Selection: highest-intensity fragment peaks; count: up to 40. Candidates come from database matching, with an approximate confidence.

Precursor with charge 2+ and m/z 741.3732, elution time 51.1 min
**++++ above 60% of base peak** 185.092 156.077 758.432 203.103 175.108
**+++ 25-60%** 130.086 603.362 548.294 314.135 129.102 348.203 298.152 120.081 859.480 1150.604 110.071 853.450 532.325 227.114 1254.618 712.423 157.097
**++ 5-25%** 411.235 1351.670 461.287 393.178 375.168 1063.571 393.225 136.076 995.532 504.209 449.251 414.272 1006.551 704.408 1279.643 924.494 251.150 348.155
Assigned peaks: 110.07 Imm-H; 120.08 Imm-F; 156.08 y_1; 175.11 a_2; 185.09 b_2-H2O; 203.10 b_2; 227.11 y_2; 251.15 internal LH; 298.15 y_3; 314.14 b_3-H2O; 348.20 internal PLH; 393.18 internal SGFT; 393.23 y_4-H2O; 411.24 y_4; 449.25 internal TPLH; 461.29 internal PLHI; 532.33 internal PLHIA; 548.29 y_5; 603.36 internal PLHIAA; 758.43 y_7; 859.48 y_8; 1006.55 y_9; 1063.57 y_10; 1150.60 y_11; 1279.64 y_12
Best hit: TTESGFTPLHIAAH
Assignment confidence: very high, 99%
Molecular formula: C66H100N18O21
Theoretical neutral mass: 1480.7310 Da
Mass error: +0.5 ppm
Explained intensity: 74%
Bond coverage: 11 of 13
Observed mass: 1480.732 Da
Order not fixed by the main ion series: P8-L9

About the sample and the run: Sample from Homo sapiens. Sample conditions: clinical group: histologically normal; time: adult; material: frontal cortex; extract: basic reversed-phase peptide fractionation; method: basic reversed-phase fractionation, LTQ Orbitrap Elite; fraction: 11. Which fragmentation method? HCD.